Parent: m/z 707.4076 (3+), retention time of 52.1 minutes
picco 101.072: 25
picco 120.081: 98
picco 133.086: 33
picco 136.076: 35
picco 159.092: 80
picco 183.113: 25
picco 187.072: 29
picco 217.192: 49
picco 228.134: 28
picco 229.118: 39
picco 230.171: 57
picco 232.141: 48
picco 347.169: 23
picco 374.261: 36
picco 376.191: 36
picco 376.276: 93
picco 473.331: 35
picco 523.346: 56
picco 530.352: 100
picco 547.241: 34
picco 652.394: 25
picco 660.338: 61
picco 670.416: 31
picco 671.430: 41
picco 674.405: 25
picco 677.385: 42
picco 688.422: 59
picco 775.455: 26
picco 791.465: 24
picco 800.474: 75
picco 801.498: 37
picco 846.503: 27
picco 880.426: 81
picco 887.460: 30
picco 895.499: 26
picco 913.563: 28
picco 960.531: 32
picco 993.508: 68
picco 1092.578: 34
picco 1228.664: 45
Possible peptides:
1. (+229.16)-YN(+0.98)SLGDLVQVLGTPGK(+229.16) - fairly confident, 85%
Molecular formula: C90[13C]8H160N20[15N]2O29
Monoisotopic mass: 2119.1931 Da
Mass error: +3.7 ppm
Matched intensity: 33%
Bonds covered: 7 of 15
Measured neutral mass: 2119.201 Da
Order taken from the database: Y1-D6, Q9-V10, G12-T13, P14-G15
Peaks accounted for:
- imm Q, 101.072
- imm Y, 136.076
- tag ion, 230.171
- y1, 376.276
- y3, 530.352
- y5, 688.422
- y6, 801.498
- b6, 880.426
- b7, 993.508
- b8, 1092.578

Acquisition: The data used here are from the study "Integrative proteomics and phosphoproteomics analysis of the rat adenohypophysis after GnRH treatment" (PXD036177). This sample is of Rattus norvegicus origin. Experimental condition: material: adenohypophysis; multiplexed conditions: negative control and GnRH (gonadorelin) treated. Proteolytic enzyme: trypsin. Mass spectrometer Q Exactive HF, fragmentation HCD.